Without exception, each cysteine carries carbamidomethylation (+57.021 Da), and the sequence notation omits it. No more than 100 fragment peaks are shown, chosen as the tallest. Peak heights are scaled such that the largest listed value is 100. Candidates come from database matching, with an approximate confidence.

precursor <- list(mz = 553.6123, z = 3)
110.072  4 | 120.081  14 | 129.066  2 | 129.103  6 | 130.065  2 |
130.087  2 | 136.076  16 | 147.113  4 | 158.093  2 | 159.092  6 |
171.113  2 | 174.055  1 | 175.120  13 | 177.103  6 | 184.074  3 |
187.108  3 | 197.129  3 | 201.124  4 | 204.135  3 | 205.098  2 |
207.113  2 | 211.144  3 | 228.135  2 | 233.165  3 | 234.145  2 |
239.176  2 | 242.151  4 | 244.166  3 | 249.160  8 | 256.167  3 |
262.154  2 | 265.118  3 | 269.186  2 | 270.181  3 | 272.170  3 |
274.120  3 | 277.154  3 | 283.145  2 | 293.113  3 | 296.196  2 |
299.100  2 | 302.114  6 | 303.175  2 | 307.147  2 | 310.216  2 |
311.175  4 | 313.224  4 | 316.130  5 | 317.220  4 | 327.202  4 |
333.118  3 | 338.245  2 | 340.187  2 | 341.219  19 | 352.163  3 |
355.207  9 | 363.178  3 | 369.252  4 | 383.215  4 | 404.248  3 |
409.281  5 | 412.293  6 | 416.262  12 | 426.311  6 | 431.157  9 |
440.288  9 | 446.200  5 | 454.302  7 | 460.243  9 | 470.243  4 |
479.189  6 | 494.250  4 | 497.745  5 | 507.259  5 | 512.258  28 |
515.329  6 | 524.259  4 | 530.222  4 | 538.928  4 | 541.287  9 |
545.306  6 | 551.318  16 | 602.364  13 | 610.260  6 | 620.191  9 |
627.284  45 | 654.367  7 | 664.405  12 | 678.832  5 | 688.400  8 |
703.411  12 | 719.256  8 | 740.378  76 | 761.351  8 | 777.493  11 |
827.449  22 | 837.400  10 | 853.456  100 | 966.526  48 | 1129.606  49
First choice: VDWEYIIIDEAHR, 99%
Modified residues: none
Chemical formula: C76H111N19O23
Calculated monoisotopic mass: 1657.8100 Da
Backbone bonds with an ion: 8 of 12
Observed mass: 1657.815 Da
Order not fixed by the main ion series: V1-E4, A11-H12
Explained peaks: imm H = 110.072, imm Y = 136.076, y1-NH3 = 158.093, imm W = 159.092, y1 = 175.120, a2 = 187.108, int(YI-CO) = 249.160, int(EY-CO) = 265.118, int(DW-CO) = 274.120, int(YI) = 277.154, int(EY) = 293.113, int(DW) = 302.114, int(WE) = 316.130, y3 = 383.215, int(DWE) = 431.157, int(WEY) = 479.189, y4-H2O = 494.250, y4 = 512.258, b4 = 530.222, y5-NH3 = 610.260, y5 = 627.284, y6 = 740.378, y7 = 853.456, y8 = 966.526, y9 = 1129.606

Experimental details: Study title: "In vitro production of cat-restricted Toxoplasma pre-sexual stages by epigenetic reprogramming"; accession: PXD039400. Species listed for the study: Homo sapiens and Toxoplasma gondii RH. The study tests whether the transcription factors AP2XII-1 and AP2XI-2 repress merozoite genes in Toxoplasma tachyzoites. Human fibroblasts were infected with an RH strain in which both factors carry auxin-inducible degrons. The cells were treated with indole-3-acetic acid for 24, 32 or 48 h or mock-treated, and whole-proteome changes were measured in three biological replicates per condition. Sample conditions: strain: RH AP2XII-1 mAID / AP2XI-2 mAID; material: infected human foreskin fibroblast cells; genotype: AP2XII-1 and AP2XI-2 conditional double knockdown (auxin-inducible degron); treatment: indole-3-acetic acid (AP2 depletion); time: 48 h; medium: DMEM with 10% fetal bovine serum. Peptides were generated by digestion with trypsin. Instrument used: Q Exactive HF.